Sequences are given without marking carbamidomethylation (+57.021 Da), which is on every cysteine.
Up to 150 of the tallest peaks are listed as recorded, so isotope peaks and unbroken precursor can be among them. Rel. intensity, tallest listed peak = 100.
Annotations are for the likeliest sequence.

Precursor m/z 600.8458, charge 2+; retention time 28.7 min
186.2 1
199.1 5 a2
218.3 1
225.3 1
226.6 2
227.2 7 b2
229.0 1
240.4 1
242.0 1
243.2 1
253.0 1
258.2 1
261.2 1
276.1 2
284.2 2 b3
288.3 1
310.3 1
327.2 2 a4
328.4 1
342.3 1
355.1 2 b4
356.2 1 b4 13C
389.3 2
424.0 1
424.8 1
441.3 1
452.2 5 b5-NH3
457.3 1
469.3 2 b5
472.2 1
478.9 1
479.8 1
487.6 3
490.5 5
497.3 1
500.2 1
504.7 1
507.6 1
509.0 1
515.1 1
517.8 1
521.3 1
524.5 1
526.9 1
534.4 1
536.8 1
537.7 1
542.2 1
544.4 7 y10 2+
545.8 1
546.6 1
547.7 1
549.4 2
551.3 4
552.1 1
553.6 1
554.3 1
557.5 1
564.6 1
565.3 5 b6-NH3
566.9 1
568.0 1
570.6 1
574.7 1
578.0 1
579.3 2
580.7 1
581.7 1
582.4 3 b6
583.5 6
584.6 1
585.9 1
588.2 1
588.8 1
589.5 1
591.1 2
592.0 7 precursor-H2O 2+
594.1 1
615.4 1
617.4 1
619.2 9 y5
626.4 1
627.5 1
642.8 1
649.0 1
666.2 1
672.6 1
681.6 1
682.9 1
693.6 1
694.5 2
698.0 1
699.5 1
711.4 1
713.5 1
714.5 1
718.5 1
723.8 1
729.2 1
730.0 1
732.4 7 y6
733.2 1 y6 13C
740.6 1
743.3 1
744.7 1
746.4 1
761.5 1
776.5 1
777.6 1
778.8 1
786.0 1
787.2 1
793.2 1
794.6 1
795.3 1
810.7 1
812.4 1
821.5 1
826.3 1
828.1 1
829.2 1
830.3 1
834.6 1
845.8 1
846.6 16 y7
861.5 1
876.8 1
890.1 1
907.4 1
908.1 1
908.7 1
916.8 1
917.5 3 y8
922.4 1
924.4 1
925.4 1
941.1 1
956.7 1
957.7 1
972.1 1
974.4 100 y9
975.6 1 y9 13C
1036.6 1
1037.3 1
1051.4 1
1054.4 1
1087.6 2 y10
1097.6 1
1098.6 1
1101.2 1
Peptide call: LLGANLETIEK (prob. 99%)
Molecular formula: C53H93N13O18
Theoretical neutral mass: 1199.6762 Da
Protein match: Carbamoyl phosphate synthase large chain (carB, A0ABY6HHP3)
Position in protein: 115-125
Organism: Acetobacterium wieringae
Neutral mass: 1199.677 Da
Residues the ladder does not order: E7-K11

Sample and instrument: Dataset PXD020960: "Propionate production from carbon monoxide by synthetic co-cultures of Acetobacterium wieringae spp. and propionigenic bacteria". Species listed for the study: Acetobacterium wieringae and Anaerotignum neopropionicum DSM 3847. Experimental condition: strain: Acetobacterium wieringae strain JM + Anaerotignum neopropionicum DSM 3847; material: cell pellet; treatment: carbon monoxide with 20 mM acetate; medium: basal medium with 1 mM formate, 0.1 g/L yeast extract, 20 mM acetate, CO/N2/CO2 (50:30:20) headspace; time: day 4; extract: SDS lysate, in-gel trypsin digest; fraction: gel slice 1. Proteins were proteolysed with trypsin. Measured on LTQ Orbitrap (CID). Fragment m/z values are accurate only to about 0.5.